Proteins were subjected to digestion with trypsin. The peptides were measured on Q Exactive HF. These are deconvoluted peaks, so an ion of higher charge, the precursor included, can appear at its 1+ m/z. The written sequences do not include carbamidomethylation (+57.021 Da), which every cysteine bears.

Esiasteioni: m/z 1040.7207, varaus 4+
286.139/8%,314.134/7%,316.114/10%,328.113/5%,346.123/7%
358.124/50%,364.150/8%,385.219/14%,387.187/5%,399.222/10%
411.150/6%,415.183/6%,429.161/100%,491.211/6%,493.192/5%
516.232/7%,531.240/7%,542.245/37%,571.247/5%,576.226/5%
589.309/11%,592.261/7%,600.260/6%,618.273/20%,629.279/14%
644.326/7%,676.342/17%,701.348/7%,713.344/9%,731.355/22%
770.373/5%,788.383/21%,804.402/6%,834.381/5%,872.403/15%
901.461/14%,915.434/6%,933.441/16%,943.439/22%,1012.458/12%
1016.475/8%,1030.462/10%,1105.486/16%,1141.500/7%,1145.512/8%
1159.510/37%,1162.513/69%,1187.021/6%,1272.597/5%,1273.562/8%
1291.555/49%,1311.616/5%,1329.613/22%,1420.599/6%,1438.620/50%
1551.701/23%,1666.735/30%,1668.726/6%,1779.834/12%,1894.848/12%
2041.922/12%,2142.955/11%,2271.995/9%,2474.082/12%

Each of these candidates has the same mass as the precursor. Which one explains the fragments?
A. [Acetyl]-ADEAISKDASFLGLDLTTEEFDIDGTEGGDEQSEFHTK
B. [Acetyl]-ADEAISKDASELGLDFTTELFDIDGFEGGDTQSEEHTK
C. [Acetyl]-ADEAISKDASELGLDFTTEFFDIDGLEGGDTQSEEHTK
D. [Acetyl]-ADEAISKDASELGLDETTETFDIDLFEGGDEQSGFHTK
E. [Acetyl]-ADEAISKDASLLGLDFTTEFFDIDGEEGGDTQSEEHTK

Answer: D ([Acetyl]-ADEAISKDASELGLDETTETFDIDLFEGGDEQSGFHTK). Count the b and y ions that match: 9 for A, 11 for B, 11 for C, 28 for D and 8 for E.

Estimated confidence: high, 99%
What each peak is: y3 385.219, y5 589.309, y6 676.342, y7 804.402, y8 933.441, y10 1105.486, y11 1162.513, y12 1291.555, y13 1438.620, y14 1551.701, y15 1666.735, y16 1779.834, y17 1894.848, y18 2041.922, y19 2142.955, y20 2271.995, y21²⁺ 1187.021, y22 2474.082, b3 358.124, b4 429.161, b5 542.245, b6 629.279, b8 872.403, b9 943.439, b10 1030.462, b11 1159.510, b12 1272.597, b13 1329.613, y8-H2O 915.434, y9-NH3²⁺ 516.232, y12-H2O 1273.562, y13-H2O 1420.599, b4-H2O 411.150, b10-H2O 1012.458, b11-H2O 1141.500, b11-H2O²⁺ 571.247, b13-H2O 1311.616, b14-NH3²⁺ 713.344, b15-H2O²⁺ 770.373, internal-GLD 286.139, internal-DEA 316.114, internal-DET-H2O 328.113, internal-DET 346.123, internal-TFD 364.150, internal-SELG 387.187, internal-LGLD 399.222, internal-GLDE 415.183, internal-FDID 491.211, internal-ETFD 493.192